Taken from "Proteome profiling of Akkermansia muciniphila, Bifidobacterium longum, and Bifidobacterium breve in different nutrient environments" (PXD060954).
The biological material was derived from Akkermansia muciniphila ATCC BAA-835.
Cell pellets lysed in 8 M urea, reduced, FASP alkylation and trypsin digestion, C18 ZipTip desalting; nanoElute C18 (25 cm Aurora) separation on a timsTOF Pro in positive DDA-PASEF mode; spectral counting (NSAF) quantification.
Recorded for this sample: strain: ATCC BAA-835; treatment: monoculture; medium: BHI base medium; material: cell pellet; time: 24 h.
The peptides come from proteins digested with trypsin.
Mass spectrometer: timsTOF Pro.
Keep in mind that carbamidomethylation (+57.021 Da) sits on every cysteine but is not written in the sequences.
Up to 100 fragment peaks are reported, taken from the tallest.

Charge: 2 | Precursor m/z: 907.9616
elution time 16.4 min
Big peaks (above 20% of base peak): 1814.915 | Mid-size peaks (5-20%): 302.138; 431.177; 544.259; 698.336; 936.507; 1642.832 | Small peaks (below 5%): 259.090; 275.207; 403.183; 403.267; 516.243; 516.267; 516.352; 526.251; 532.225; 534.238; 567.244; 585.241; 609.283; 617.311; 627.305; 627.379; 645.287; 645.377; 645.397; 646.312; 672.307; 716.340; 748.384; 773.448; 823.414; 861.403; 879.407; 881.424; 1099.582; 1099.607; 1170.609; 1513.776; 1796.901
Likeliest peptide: TAEELTAYYQELQKK
Match confidence: almost certain
Competing matches: nothing close
Modified residues: none
Elemental formula: C81H127N19O28
Monoisotopic mass: 1813.9098 Da
Precursor error: -0.6 ppm
Bonds covered: 12 of 14
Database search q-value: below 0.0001
Precursor neutral mass: 1813.909 Da
Residues whose order the peaks leave open: T1-A2
Fragment assignments: 1814.915 = precursor; 431.177 = b4; 936.507 = y7; 1642.832 = y13; 698.336 = b7-18; 302.138 = b3; 544.259 = b5; 773.448 = y6; 1513.776 = y12; 1099.582 = y8; 516.267 = a5; 526.251 = b5-18; 716.340 = b7; 516.352 = y4; 403.267 = y3; 879.407 = b8; 1170.609 = y9; 275.207 = y2; 861.403 = b8-18; 645.397 = y5; 627.379 = y5-18; 627.305 = b6-18; 403.183 = a4; 748.384 = y12-18^2